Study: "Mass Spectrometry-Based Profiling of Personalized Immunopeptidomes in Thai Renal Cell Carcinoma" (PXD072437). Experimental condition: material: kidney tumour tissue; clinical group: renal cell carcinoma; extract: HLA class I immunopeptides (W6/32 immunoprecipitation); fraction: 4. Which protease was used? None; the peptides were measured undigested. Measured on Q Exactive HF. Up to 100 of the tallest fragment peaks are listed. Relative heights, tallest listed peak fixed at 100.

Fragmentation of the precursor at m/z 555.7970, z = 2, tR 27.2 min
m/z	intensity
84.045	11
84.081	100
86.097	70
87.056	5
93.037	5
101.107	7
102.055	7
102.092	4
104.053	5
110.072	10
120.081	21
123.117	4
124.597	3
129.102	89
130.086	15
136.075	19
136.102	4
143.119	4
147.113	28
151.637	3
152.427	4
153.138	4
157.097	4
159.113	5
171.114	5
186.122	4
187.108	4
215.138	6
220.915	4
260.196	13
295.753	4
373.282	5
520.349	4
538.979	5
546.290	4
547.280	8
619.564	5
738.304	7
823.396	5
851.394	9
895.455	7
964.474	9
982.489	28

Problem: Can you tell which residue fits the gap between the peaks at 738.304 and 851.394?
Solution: The gap equals 113.090 and corresponds to leucine or isoleucine (L/I), which has a residue mass of 113.084.

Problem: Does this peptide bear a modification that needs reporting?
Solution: No, none to report.

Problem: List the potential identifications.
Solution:
#1 KSMDEFLLK (99%)

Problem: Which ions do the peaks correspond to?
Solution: y1 (147.11), y2 (260.20), y3 (373.28), y4 (520.35), y7 (895.46), y8 (982.49), b6 (738.30), b7 (851.39), b8 (964.47), y1-H2O (129.10), y1-NH3 (130.09), a1 (101.11), a7 (823.40), p-NH3++ (547.28), imm(E-H2O) (84.05), imm(K-NH3) (84.08), imm(L/I) (86.10), imm(E) (102.06), imm(M) (104.05), imm(F) (120.08)

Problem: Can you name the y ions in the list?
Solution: y1, y2, y3, y4, y7 and y8.